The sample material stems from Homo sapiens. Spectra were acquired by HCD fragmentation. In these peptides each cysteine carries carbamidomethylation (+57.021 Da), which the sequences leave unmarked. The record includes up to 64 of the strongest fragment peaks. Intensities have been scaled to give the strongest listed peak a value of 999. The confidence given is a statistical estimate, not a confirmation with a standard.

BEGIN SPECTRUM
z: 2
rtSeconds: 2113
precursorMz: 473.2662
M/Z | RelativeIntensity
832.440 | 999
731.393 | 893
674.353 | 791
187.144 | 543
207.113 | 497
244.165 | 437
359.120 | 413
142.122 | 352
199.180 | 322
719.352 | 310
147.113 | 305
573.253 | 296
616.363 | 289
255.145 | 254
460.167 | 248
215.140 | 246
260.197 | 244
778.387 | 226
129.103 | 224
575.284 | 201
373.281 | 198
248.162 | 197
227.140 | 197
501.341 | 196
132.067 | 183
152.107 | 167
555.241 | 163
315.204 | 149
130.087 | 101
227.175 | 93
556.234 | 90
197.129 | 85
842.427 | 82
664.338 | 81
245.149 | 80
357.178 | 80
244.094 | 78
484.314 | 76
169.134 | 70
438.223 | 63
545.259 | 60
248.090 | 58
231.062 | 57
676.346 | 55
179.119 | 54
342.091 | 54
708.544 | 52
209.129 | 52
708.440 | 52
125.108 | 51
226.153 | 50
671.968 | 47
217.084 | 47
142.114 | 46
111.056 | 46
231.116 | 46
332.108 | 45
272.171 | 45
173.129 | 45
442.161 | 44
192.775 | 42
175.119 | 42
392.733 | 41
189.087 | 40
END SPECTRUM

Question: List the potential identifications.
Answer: LTDDQLIK
Conf.: fairly confident, 90%
Other contenders: LTGTTN[+0.9840]IPK - doubtful, 5%

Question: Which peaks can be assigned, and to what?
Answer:
- 129.103: y(1)-H2O
- 130.087: y(1)-NH3
- 147.113: y(1)
- 187.144: a(2)
- 189.087: int TD-CO
- 197.129: b(2)-H2O
- 199.180: int LI-CO
- 215.140: b(2)
- 217.084: int TD
- 227.175: int LI
- 231.062: int DD
- 244.094: int DQ
- 260.197: y(2)
- 332.108: int TDD
- 357.178: int DQL
- 359.120: int DDQ
- 373.281: y(3)
- 460.167: int TDDQ
- 484.314: y(4)-NH3
- 501.341: y(4)
- 545.259: a(5)
- 555.241: b(5)-H2O
- 573.253: b(5)
- 616.363: y(5)
- 731.393: y(6)
- 832.440: y(7)

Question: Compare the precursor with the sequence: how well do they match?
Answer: Taking 473.2662 as the calculated m/z, the error equals 0.0 ppm.